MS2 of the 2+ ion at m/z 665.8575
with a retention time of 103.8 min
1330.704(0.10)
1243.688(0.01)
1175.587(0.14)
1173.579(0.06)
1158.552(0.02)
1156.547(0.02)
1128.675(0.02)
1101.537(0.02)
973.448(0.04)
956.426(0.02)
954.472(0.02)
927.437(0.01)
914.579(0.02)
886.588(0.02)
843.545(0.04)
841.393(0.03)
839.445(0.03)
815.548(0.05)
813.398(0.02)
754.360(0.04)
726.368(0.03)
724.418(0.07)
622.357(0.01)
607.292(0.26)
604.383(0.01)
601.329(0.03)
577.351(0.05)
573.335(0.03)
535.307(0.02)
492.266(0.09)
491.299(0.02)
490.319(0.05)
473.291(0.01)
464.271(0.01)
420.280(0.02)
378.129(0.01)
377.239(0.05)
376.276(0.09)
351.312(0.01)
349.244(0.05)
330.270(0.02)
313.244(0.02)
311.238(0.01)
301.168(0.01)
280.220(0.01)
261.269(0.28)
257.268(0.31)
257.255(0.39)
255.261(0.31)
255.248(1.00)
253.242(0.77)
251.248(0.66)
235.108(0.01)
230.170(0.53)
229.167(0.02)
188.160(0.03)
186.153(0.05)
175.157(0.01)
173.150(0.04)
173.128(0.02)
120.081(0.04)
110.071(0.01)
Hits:
1) (tmt)-FDDFSNK(tmt): probable
Mods: a TMT 6/10/11-plex tag on the N-terminus and a TMT 6/10/11-plex tag on K7
Formula: C55[13C]8H93N11[15N]2O18
Theoretical neutral mass: 1329.6971 Da
Error: +2.5 ppm
Explained intensity: 25%
Backbone bonds with an ion: 6 of 6
Residues whose order the peaks leave open: none
Identified fragments:
1330.704(0.10) (precursor)
1243.688(0.01) (?)
1175.587(0.14) (?)
1173.579(0.06) (?)
1158.552(0.02) (?)
1156.547(0.02) (?)
1128.675(0.02) (?)
1101.537(0.02) (?)
973.448(0.04) (?)
956.426(0.02) (?)
954.472(0.02) (y6)
927.437(0.01) (?)
914.579(0.02) (?)
886.588(0.02) (?)
843.545(0.04) (?)
841.393(0.03) (b5)
839.445(0.03) (y5)
815.548(0.05) (?)
813.398(0.02) (a5)
754.360(0.04) (b4)
726.368(0.03) (a4)
724.418(0.07) (y4)
622.357(0.01) (?)
607.292(0.26) (b3)
604.383(0.01) (?)
601.329(0.03) (?)
577.351(0.05) (y3)
573.335(0.03) (?)
535.307(0.02) (?)
492.266(0.09) (b2)
491.299(0.02) (?)
490.319(0.05) (y2)
473.291(0.01) (y2-NH3)
464.271(0.01) (a2)
420.280(0.02) (?)
378.129(0.01) (?)
377.239(0.05) (b1)
376.276(0.09) (y1)
351.312(0.01) (?)
349.244(0.05) (a1)
330.270(0.02) (?)
313.244(0.02) (?)
311.238(0.01) (?)
301.168(0.01) (?)
280.220(0.01) (?)
261.269(0.28) (?)
257.268(0.31) (?)
257.255(0.39) (?)
255.261(0.31) (?)
255.248(1.00) (?)
253.242(0.77) (?)
251.248(0.66) (?)
235.108(0.01) (?)
230.170(0.53) (cleaved tag)
229.167(0.02) (?)
188.160(0.03) (?)
186.153(0.05) (?)
175.157(0.01) (?)
173.150(0.04) (?)
173.128(0.02) (?)
120.081(0.04) (immonium F)
110.071(0.01) (?)

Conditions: The biological material was derived from Cyprinodon variegatus. Liver proteins extracted in urea/thiourea/CHAPS by sonication, acetone precipitated, trypsin digested, TMT10-plex labelled, pooled, high-pH reversed-phase fractionated into 8 fractions; nanoLC (EASY-nLC) ESI-MS/MS on LTQ Orbitrap Elite. Sample details: run type: fraction series; material: liver; sex: male; TMT mix: 5 ethinyl estradiol 100 ng/L pools and 5 solvent control (DMSO) pools; time: 7 days exposure. Proteins were proteolysed with trypsin. Instrument of acquisition: LTQ Orbitrap Elite.